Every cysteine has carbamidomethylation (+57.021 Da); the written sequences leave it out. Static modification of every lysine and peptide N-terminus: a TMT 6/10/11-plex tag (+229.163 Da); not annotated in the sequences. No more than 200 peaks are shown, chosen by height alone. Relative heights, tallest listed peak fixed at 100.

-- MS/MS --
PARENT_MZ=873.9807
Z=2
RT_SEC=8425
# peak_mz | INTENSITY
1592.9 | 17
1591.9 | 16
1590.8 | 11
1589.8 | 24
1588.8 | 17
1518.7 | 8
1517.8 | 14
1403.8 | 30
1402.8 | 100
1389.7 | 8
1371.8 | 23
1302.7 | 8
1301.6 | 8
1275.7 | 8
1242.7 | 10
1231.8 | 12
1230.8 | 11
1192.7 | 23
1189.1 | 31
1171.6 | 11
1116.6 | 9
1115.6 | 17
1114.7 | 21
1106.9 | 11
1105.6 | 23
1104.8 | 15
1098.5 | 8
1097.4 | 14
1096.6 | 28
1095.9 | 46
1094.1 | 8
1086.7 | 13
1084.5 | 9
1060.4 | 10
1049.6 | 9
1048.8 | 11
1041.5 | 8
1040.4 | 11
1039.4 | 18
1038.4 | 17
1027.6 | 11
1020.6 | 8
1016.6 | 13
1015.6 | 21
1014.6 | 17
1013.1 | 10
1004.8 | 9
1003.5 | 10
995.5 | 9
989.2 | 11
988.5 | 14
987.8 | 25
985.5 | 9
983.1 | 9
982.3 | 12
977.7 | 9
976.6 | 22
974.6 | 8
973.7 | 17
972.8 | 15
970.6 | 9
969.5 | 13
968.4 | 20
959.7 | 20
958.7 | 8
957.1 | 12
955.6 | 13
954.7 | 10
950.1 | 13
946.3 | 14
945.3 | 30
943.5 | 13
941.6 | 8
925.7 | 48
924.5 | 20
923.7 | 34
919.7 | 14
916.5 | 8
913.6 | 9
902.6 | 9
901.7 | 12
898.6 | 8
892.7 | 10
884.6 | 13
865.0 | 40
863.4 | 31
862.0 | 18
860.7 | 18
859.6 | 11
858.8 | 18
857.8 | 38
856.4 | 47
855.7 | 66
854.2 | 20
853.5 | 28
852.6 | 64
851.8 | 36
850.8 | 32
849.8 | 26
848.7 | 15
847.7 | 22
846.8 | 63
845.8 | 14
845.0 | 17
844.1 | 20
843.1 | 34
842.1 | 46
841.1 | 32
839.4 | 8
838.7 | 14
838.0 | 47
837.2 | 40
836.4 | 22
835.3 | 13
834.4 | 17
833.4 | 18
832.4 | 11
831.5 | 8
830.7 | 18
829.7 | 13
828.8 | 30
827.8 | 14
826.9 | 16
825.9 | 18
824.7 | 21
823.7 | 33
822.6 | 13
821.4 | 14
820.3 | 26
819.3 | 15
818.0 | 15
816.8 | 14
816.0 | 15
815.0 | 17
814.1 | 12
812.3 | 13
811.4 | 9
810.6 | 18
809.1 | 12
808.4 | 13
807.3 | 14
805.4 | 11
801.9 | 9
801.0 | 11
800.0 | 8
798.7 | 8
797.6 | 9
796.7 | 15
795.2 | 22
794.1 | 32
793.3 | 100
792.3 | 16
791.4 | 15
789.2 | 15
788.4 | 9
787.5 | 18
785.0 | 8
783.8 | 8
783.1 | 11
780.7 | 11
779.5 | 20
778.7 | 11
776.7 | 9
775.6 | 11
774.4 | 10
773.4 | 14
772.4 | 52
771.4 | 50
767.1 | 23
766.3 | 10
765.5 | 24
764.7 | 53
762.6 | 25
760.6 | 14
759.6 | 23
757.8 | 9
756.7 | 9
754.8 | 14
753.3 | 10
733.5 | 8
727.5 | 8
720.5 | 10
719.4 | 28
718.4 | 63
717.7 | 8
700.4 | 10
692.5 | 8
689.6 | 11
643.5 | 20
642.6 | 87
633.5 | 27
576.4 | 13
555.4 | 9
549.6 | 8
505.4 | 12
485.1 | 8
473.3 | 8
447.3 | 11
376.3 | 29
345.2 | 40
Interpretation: DPLSEITEQEK
Probability correct: 99%
Lower-ranked matches: none in contention
PTMs: only the fixed ones | Protein's organism: Mus musculus | Neutral mass: 1745.947 Da | Residues the ladder does not order: P2-L3
Ions assigned: 345.2 b1, 376.3 y1, 505.4 y2, 555.4 b3, 633.5 y3, 762.6 y4, 771.4 b5, 863.4 y5, 865.0 prec-H2O²⁺, 884.6 b6, 958.7 y6-H2O, 976.6 y6, 977.7 y6 13C, 985.5 b7, 1096.6 b8-H2O, 1097.4 b8-H2O 13C, 1105.6 y7, 1114.7 b8, 1115.6 b8 13C, 1192.7 y8, 1242.7 b9, 1371.8 b10, 1402.8 y10, 1403.8 y10 13C

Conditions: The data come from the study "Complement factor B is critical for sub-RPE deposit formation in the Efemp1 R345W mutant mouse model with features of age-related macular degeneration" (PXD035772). Origin (species): Mus musculus. Proteolysis: trypsin. Setup: Orbitrap Fusion Lumos, CID. MS2 resolution: low (0.5 m/z tolerance).